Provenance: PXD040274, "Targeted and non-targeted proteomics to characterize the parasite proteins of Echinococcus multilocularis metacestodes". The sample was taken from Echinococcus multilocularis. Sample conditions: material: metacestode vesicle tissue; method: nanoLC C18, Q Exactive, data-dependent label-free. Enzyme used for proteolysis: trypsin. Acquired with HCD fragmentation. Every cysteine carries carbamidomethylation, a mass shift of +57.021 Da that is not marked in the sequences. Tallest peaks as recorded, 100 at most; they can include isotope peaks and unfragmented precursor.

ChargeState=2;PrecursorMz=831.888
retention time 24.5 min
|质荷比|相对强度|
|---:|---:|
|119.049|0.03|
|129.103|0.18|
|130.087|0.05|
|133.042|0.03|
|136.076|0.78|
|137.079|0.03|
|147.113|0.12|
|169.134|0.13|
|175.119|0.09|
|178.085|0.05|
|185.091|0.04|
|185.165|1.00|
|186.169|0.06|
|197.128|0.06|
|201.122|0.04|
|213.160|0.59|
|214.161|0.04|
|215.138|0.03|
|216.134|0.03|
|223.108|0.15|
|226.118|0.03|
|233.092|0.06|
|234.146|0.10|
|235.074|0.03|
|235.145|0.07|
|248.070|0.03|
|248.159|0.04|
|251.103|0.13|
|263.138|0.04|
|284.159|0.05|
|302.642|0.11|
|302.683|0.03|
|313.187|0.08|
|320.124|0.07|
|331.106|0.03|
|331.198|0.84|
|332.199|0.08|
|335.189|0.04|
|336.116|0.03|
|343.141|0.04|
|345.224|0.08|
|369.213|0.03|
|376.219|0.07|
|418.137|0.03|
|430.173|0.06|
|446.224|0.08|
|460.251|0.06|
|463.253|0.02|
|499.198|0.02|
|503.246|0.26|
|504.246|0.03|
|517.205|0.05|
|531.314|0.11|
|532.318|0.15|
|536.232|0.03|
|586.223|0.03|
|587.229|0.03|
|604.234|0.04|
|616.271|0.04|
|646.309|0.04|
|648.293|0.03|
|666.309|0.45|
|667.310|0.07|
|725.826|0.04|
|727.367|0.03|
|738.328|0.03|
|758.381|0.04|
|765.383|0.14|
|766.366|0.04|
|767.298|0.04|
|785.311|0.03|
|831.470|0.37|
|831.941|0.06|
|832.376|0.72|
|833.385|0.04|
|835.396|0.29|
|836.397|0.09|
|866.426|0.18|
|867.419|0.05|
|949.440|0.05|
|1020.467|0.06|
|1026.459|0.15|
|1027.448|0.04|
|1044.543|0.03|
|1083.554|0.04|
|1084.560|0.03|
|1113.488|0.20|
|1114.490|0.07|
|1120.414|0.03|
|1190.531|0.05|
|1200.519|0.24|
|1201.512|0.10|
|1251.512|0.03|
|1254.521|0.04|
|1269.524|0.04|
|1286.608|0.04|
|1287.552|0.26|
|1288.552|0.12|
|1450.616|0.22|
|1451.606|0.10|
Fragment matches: 147.113: y1 | 234.146: y2 | 331.198: y3 | 446.224: y4 | 503.246: y5 | 666.309: y6 | 765.383: y7 | 866.426: y8 | 1026.459: y9 | 1113.488: y10 | 1200.519: y11 | 1287.552: y12 | 1450.616: y13 | 213.160: b2 | 376.219: b3 | 463.253: b4 | 129.103: y1-H2O | 130.087: y1-NH3 | 216.134: y2-H2O | 313.187: y3-H2O | 648.293: y6-H2O | 185.165: a2 | 185.091: PS internal | 201.122: TV internal | 223.108: YS-CO internal | 233.092: YS-H2O internal | 235.145: VY-CO internal | 248.070: SC internal | 251.103: YS internal | 263.138: VY internal | 336.116: YGD internal | 133.042: Imm-C(cam) | 136.076: Imm-Y | 137.079: Imm-Y iso1 | 186.169: a2 iso1 | 214.161: b2 iso1 | 332.199: y3 iso1 | 504.246: y5 iso1 | 667.310: y6 iso1 | 1114.490: y10 iso1 | 1201.512: y11 iso1 | 1288.552: y12 iso1
Best hit: LVYSSSCTVYGDPSK, probability 0.99
Molecular formula: C72H111N17O26S
Calculated monoisotopic mass: 1661.7607 Da
Share of listed intensity explained: 64%
Measured neutral mass: 1661.761 Da
Order taken from the database: L1-V2